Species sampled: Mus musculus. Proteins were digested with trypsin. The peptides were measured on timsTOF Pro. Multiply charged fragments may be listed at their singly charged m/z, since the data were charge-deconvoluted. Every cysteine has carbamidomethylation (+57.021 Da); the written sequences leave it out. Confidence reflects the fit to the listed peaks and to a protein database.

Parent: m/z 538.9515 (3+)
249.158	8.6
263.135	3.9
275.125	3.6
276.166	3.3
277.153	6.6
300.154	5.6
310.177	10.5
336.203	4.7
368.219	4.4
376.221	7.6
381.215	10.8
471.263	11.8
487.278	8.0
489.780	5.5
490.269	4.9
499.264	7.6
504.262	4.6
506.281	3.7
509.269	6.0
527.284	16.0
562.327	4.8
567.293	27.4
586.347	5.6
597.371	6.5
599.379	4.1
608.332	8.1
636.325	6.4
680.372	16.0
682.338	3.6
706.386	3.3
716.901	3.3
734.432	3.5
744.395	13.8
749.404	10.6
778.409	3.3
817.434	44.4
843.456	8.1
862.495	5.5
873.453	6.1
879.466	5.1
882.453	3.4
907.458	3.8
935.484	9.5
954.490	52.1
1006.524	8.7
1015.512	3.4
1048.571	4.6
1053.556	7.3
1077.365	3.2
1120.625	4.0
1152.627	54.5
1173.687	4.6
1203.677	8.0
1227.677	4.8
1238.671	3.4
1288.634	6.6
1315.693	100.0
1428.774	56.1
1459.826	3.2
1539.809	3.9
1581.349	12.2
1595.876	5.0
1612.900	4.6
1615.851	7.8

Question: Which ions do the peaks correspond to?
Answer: 310.177 is y2 +YK; 381.215 is y3 +A; 567.293 is y4 +W; 680.372 is y5 +L; 817.434 is y6 +H; 954.490 is y7 +H; 1053.556 is y8 +V; 527.284 is y8^2; 1152.627 is y9 +V; 1315.693 is y10 +Y; 1428.774 is y11 +L; 300.154 is b3 +GEL; 935.484 is b8; 1048.571 is b9 +L; 706.386 is y11-NH3^2; 1539.809 is y12-H2O; 249.158 is internal LY-CO; 275.125 is internal HH; 277.153 is internal LY; 336.203 is internal VVH; 376.221 is internal LYV; 487.278 is internal VHHL; 499.264 is internal YVVH

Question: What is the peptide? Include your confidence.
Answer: GELYVVHHLWAYK
Confidence: secure, 99%
Also possible: none

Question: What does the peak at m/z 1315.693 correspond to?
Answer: What appears at m/z 1315.693 is y10, namely the last 10 residues (YVVHHLWAYK), charge 1+.

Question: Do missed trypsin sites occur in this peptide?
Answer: The peptide contains none.